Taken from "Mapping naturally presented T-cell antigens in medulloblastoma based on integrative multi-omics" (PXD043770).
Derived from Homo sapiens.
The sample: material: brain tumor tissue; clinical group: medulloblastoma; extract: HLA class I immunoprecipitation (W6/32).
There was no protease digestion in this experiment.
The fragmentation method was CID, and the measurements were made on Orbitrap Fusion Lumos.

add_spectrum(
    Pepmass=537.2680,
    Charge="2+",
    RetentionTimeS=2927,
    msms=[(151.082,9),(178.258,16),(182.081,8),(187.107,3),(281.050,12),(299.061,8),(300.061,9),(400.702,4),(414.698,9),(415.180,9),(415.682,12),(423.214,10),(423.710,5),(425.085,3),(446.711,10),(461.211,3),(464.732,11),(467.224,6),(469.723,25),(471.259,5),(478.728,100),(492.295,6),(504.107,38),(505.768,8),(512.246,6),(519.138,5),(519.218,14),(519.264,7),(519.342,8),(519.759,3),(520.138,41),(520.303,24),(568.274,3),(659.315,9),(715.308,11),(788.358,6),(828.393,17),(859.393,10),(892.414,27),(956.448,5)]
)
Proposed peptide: SEHLTM(+15.99)LQV
Est. probability: 99%
Modified residues: oxidation on M6
Elemental formula: C45H76N12O16S
Calculated mass: 1072.5223 Da
Cleavages seen: 5 of 8
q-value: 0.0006
Residues the ladder does not order: S1-L4
Matched peaks:
414.70 b7^2+
467.22 b4
469.72 b8-18^2+
478.73 b8^2+
568.27 b5
715.31 b6
828.39 b7
956.45 b8
Likely co-fragmented peptide: DVAEFSSRY/2 at m/z 537.25, with y1 182.08, b4 415.18, y4 512.25, y5 659.32, y6 788.36, y7 859.39, b8 892.41